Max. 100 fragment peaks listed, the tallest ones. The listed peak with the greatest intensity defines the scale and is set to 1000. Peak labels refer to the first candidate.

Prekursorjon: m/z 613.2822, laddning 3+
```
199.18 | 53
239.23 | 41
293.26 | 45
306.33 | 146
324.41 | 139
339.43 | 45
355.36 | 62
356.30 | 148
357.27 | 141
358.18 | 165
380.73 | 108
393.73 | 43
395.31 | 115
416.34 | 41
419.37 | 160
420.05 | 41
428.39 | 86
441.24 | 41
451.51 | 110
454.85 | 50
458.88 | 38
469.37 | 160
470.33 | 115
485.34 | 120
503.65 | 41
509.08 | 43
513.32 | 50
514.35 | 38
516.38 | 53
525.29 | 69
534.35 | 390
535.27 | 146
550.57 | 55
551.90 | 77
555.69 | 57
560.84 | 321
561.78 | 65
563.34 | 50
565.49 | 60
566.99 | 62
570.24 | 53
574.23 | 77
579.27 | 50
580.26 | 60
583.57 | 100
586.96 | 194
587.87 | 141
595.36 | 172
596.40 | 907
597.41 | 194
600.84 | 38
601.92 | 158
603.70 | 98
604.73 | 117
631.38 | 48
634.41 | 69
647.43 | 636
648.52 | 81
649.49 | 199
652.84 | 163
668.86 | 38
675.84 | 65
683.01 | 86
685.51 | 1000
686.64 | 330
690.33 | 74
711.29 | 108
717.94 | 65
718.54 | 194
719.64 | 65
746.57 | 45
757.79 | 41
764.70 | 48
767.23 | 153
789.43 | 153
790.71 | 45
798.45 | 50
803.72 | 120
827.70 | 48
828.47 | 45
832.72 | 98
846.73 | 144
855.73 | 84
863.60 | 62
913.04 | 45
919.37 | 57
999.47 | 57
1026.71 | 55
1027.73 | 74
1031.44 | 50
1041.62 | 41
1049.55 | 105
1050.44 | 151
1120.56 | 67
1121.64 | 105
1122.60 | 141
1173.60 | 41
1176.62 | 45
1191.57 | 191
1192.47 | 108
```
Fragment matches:
- y(2), 306.33
- y(3), 419.37
- y(4), 534.35
- y(5), 647.43
- y(5)(2+), 324.41
- y(6), 718.54
- y(12)(2+), 668.86
- b(11), 1120.56
- b(11)(2+), 560.84
- b(12), 1191.57
- b(12)(2+), 596.40
- b(13)(2+), 652.84
- b(15)(2+), 767.23
- b(16)(2+), 832.72
- b(12)-H2O, 1173.60
- b(8)(2+) or y(7)(2+), 395.31
- b(8) or y(7), 789.43
- y(9) or b(10), 1049.55
- y(4) M+1, 535.27
- y(5) M+1, 648.52
- b(12) M+1, 1192.47
Putative peptide: ALSETDGDMEAAIDLMR [high, 99%]
Mods: none
Calculated monoisotopic mass: 1836.8234 Da
Matched intensity: 37%
Observed mass: 1836.825 Da

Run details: The study's record names Bathymodiolus thermophilus and Bathymodiolus azoricus. Recorded for this sample: material: gill tissue. Digestion was done with trypsin. Fragments were measured at unit resolution, so match them within 0.5 m/z.